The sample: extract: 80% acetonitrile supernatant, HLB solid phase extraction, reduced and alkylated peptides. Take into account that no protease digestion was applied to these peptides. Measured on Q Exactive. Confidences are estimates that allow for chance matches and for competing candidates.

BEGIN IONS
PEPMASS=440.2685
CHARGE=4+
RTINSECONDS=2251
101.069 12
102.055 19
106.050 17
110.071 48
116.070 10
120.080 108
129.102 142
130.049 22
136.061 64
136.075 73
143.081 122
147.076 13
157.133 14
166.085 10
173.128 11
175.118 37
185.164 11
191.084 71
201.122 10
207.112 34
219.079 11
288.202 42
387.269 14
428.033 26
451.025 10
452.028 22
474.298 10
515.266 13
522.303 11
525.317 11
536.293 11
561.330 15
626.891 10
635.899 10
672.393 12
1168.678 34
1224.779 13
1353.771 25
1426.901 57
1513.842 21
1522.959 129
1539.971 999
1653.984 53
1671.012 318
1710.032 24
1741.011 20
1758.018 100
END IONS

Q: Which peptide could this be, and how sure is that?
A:
  SMLRLQKRLASSVLR: 0.99

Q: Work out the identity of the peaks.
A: 101.07 [imm(Q)], 175.12 [y1], 191.08 [a2], 219.08 [b2], 288.20 [y2], 387.27 [y3], 474.30 [y4], 561.33 [y5], 626.89 [y11-H2O++], 635.90 [y11++], 1353.77 [b12-H2O], 1426.90 [y12], 1522.96 [y13-NH3], 1539.97 [y13], 1653.98 [y14-NH3], 1671.01 [y14]

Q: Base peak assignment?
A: For m/z 1539.971, the assignment is y13: the last 13 residues (LRLQKRLASSVLR), charge 1+.